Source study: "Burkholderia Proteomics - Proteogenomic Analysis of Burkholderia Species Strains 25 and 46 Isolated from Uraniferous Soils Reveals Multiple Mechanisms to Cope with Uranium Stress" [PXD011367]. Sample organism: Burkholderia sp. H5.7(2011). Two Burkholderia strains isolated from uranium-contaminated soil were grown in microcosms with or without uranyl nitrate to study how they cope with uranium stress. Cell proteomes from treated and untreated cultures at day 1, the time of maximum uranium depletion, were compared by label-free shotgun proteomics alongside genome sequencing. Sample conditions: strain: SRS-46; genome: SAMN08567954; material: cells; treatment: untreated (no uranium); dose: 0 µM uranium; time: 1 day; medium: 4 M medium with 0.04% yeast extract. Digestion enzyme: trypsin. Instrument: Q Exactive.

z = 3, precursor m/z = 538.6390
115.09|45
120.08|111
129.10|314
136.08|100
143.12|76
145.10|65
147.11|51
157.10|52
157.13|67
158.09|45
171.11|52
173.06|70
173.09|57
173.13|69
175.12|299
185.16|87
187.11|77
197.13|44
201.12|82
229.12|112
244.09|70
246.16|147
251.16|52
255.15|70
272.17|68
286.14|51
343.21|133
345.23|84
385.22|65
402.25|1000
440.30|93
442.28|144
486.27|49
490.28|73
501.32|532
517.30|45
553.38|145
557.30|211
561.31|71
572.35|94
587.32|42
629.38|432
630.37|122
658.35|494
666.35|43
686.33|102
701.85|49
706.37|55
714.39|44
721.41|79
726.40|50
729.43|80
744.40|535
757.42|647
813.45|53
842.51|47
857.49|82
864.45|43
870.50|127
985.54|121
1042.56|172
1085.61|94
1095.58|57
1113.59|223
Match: ATTRVEVLDGAVGVAR (confidence 99%)
Calculated monoisotopic mass: 1612.8897 Da | Bond coverage: 12 of 15 | Neutral mass: 1612.895 Da | Specificity: one end was not made by the enzyme | Order not fixed by the main ion series: A1-T2, T3-V5
Peak labels:
  129.10 internal VG-CO
  143.12 internal AV-CO
  145.10 a2+
  157.10 internal VG
  158.09 y1-NH3+
  171.11 internal AV
  173.06 internal DG
  173.09 b2+
  175.12 y1+
  201.12 internal VE-CO
  229.12 internal VE
  244.09 internal DGA
  246.16 y2+
  251.16 y5++
  286.14 internal LDG
  345.23 y3+
  385.22 y4-NH3+
  402.25 y4+
  486.27 internal TRVE
  501.32 y5+
  557.30 b11++
  572.35 y6+
  629.38 y7+
  658.35 b6+
  721.41 y14++
  744.40 y8+
  757.42 b7+
  842.51 a8+
  857.49 y9+
  870.50 b8+
  985.54 b9+
  1042.56 b10+
  1085.61 y11+
  1095.58 b11-H2O+
  1113.59 b11+